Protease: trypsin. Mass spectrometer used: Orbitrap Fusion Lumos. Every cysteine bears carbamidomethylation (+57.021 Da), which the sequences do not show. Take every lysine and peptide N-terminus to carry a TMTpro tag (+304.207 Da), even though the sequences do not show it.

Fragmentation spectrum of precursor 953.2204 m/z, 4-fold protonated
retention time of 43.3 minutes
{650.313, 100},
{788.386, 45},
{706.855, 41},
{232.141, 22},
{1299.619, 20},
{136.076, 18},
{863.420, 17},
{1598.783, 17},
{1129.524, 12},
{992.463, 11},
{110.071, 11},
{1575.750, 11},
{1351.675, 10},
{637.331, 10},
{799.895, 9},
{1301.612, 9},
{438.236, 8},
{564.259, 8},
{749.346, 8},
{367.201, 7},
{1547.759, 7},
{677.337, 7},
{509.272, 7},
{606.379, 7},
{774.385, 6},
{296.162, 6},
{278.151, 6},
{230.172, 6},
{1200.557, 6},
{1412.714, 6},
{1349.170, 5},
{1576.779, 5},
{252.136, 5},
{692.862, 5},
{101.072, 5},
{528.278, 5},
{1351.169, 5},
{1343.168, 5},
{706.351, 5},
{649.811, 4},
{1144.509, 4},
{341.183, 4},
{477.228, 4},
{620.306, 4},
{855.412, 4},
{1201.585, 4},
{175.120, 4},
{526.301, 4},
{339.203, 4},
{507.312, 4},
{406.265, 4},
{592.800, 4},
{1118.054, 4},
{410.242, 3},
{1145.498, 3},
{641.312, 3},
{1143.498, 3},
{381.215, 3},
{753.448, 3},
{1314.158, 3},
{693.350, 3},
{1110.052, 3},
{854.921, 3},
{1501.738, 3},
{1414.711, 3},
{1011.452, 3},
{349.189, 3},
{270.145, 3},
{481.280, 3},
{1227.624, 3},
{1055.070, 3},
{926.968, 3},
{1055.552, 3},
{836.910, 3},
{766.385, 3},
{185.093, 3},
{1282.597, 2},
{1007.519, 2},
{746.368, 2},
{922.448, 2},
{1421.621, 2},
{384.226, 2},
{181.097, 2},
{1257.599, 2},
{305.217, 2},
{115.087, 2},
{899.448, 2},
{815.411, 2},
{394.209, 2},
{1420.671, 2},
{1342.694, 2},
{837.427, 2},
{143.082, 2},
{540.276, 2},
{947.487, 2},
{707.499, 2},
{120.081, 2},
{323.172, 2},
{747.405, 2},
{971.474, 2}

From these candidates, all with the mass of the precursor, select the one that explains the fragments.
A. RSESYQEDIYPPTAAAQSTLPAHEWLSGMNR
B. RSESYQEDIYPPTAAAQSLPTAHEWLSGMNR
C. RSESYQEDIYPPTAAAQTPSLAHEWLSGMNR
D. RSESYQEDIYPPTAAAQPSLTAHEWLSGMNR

Choose D, RSESYQEDIYPPTAAAQPSLTAHEWLSGMNR. In terms of matched b and y ions, the counts are 24 for A, 25 for B, 24 for C and 27 for D.

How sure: 0.99
Labelled peaks: [(175.12, "y1"), (477.23, "y4"), (564.26, "y5"), (677.34, "y6"), (863.42, "y7"), (992.46, "y8"), (1129.52, "y9"), (1200.56, "y10"), (1301.61, "y11"), (1414.71, "y12"), (1501.74, "y13"), (1598.78, "y14"), (799.90, "y14++"), (899.45, "y16++"), (1118.05, "y21++"), (339.20, "b3++"), (1055.55, "b6"), (528.28, "b6++"), (592.80, "b7++"), (1299.62, "b8"), (650.31, "b8++"), (1412.71, "b9"), (706.86, "b9++"), (1575.75, "b10"), (788.39, "b10++"), (836.91, "b11++"), (971.47, "b14++"), (854.92, "y15-H2O++"), (855.41, "y15-NH3++"), (747.41, "b4-NH3"), (1282.60, "b8-NH3"), (641.31, "b8-H2O++"), (926.97, "b13-H2O++"), (115.09, "internal AA-CO"), (143.08, "internal AA"), (185.09, "internal PS"), (252.14, "internal PTA-H2O"), (270.15, "internal PTA"), (278.15, "internal PPT-H2O"), (296.16, "internal PPT"), (341.18, "internal PTAA"), (367.20, "internal PPTA"), (438.24, "internal PPTAA"), (509.27, "internal PPTAAA"), (540.28, "internal PTAAAQ"), (101.07, "Q immonium"), (110.07, "H immonium"), (136.08, "Y immonium"), (305.22, "intact tag")]
Further peaks fit a co-eluting peptide: TTVFSCNLGEKFDETTADGR/3 at m/z 952.82, with y2 232.14, b2 507.31, b3 606.38, y6 620.31, y7 749.35, b4 753.45